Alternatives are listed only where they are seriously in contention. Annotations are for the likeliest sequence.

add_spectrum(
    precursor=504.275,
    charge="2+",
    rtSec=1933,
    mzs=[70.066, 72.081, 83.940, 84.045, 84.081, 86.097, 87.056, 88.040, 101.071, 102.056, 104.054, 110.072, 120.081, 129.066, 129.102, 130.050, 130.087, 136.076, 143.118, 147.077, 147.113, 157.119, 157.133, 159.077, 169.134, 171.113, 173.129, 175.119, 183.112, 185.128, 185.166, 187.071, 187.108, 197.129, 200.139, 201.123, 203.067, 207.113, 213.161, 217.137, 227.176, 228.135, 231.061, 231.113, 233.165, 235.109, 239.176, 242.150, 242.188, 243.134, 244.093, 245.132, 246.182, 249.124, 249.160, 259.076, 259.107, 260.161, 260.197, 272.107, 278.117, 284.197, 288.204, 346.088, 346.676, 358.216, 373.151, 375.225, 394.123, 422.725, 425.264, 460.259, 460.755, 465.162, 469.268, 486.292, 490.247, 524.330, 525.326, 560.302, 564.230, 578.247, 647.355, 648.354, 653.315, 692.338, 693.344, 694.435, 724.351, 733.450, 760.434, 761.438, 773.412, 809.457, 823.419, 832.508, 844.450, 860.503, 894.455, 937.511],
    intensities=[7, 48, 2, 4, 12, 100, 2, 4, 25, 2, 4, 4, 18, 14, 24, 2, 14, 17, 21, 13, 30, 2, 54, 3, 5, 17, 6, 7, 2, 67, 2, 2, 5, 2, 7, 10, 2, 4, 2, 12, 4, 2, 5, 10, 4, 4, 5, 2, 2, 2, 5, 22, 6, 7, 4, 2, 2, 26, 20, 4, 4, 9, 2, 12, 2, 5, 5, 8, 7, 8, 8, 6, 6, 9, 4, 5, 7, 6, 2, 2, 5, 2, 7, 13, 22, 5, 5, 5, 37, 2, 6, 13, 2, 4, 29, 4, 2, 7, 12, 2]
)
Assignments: 72.081: imm V, 84.081: imm K-17, 86.097: imm L/I, 88.040: imm D, 129.102: y1-18, 130.087: y1-17, 136.076: imm Y, 143.118: int. AV-28, 147.113: y1, 157.133: a2, 171.113: int. AV, 185.128: b2, 203.067: int. DD-28, 207.113: int. AY-28, 231.061: int. DD, 235.109: int. AY, 242.150: int. AVA, 242.188: y2-18, 260.197: y2, 284.197: b3, 375.225: y3, 394.123: int. YDD, 465.162: int. AYDD, 490.247: y4, 653.315: y5, 724.351: y6, 823.419: y7, 894.455: y8
Likeliest peptide: LAVAYDDLK [99%]
Calculated mass: 1006.5335 Da; Share of listed intensity explained: 58%; Protein match: Tubulin-specific chaperone A (PSYICH_LOCUS13403, A0A9P0D6Q8); Protein's organism: Psylliodes chrysocephalus; Order taken from the database: none

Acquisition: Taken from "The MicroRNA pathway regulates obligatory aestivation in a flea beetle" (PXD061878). This sample is of Psylliodes chrysocephalus origin. Whole bodies of four females pooled, urea/thiourea extraction, chloroform/methanol precipitation, trypsin digestion in RapiGest, C18 StageTip cleanup; nano-LC reversed phase on Q Exactive HF, data-dependent top-10 HCD, label-free quantification in MaxQuant. Recorded for this sample: material: whole body, adult females (pool of 4). Cleaved with trypsin. Fragmentation = HCD.